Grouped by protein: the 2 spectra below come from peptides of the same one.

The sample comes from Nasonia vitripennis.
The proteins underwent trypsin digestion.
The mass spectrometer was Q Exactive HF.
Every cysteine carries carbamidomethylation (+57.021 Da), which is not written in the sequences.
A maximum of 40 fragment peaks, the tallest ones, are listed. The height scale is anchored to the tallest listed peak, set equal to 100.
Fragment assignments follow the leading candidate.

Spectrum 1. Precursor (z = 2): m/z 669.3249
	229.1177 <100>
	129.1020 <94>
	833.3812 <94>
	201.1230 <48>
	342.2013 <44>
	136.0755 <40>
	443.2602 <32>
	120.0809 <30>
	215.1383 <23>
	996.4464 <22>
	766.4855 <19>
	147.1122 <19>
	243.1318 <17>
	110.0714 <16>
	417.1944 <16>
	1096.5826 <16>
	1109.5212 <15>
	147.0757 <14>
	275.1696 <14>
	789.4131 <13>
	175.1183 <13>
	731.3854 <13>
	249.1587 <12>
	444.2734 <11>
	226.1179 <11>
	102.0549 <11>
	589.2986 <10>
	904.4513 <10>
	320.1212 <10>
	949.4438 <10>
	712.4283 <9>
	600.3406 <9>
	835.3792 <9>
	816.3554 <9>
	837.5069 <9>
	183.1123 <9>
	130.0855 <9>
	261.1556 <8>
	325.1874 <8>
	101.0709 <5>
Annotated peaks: 147.1122 -> y1, 261.1556 -> y2, 833.3812 -> y7, 417.1944 -> y7++, 996.4464 -> y8, 1109.5212 -> y9, 229.1177 -> b2, 342.2013 -> b3, 129.1020 -> y1-H2O, 130.0855 -> y1-NH3, 443.2602 -> y4-H2O, 816.3554 -> y7-NH3, 201.1230 -> a2, 215.1383 -> EL-CO internal, 243.1318 -> EL internal, 102.0549 -> E immonium, 136.0755 -> Y immonium
Best match: VELYPCDVTNK - 99%

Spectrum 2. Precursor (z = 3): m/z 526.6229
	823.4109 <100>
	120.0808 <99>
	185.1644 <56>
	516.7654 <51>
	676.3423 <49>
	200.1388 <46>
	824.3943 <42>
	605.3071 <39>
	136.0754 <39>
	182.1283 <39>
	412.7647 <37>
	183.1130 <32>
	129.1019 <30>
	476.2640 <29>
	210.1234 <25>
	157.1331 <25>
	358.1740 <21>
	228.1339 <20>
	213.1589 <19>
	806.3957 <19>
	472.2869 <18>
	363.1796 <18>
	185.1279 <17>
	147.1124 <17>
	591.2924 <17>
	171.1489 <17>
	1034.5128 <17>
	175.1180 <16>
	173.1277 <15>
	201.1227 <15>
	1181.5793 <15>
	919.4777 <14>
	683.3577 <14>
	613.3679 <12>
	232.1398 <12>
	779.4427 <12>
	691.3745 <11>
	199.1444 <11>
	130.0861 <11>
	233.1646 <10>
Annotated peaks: 147.1124 -> y1, 691.3745 -> y6, 806.3957 -> y7, 919.4777 -> y8, 1034.5128 -> y9, 1181.5793 -> y10, 591.2924 -> y10++, 683.3577 -> y12++, 213.1589 -> b2, 129.1019 -> y1-H2O, 130.0861 -> y1-NH3, 472.2869 -> y4-H2O, 185.1644 -> a2, 120.0808 -> F immonium
Best match: LVALFDLDNSNTKK - 99%
Looks chimeric with: QVFAELMGR (2+, m/z 525.77): 175.1180 -> y1, 228.1339 -> b2, 232.1398 -> y2, 363.1796 -> y3, 476.2640 -> y4, 605.3071 -> y5, 676.3423 -> y6, 823.4109 -> y7

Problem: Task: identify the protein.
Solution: Uncharacterized protein (A0A7M7PW38).

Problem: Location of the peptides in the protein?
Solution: LVALFDLDNSNTKK (32-45), VELYPCDVTNK (58-68).

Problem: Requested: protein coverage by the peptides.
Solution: Covered: 25 of 261 residues = 10%.